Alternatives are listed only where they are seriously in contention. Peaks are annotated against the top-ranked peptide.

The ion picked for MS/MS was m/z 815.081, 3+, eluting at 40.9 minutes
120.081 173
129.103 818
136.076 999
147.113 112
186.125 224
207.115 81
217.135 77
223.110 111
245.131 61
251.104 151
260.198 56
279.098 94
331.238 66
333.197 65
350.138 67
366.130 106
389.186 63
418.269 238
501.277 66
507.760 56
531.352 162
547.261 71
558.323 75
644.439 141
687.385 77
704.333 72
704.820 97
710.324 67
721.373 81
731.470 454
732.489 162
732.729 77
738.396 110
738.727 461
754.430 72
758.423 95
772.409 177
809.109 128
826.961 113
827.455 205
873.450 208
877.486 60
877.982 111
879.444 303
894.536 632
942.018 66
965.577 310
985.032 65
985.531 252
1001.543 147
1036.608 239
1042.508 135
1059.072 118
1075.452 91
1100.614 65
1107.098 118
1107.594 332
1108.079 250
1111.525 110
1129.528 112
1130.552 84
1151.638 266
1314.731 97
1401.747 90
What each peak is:
147.113: y1
260.198: y2
331.238: y3
418.269: y4
531.352: y5
644.439: y6
731.470: y7
894.536: y8
965.577: y9
1036.608: y10
1151.638: y11
1401.747: y13
333.197: b3
721.373: b7
879.444: b9
1042.508: b10
1129.528: b11
129.103: y1-18
207.115: b4-17^2+
704.333: b7-17
1111.525: b11-18
186.125: internal GK
223.110: internal YS-28
251.104: internal YS
279.098: internal YD
350.138: internal YDA
366.130: internal SYD
389.186: internal PGAY
120.081: imm F
136.076: imm Y
Assignment: FGKPGAYSAYSYDAAYSLLSAIK
Reliability: confident, 99%
Modified residues: none
Molecular formula: C115H167N25O34
Explained intensity: 60%
Source protein: Branched-chain amino acid ABC transporter substrate-binding protein (C3Y92_19645, A0A4P6HPU2)
Location: 292-314
Order not fixed by the main ion series: F1-K3, P4-Y7, S8-A9
Likely interfering peptide: KTPFSQTPAIEAAVKDAEAALAGR [z=3] - y7 687.385, y8 758.423, y9 873.450, y10 1001.543, y11 1100.614

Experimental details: Sample details: material: cells; genotype: wild type; treatment: electron donor: ethanol; dose: 20 mM; medium: sulfate basal medium with cobalt and vitamin B12; time: mid-exponential phase. The protein sample was treated with trypsin for digestion. The instrument in this experiment was Orbitrap Exploris 480; ions were fragmented by HCD.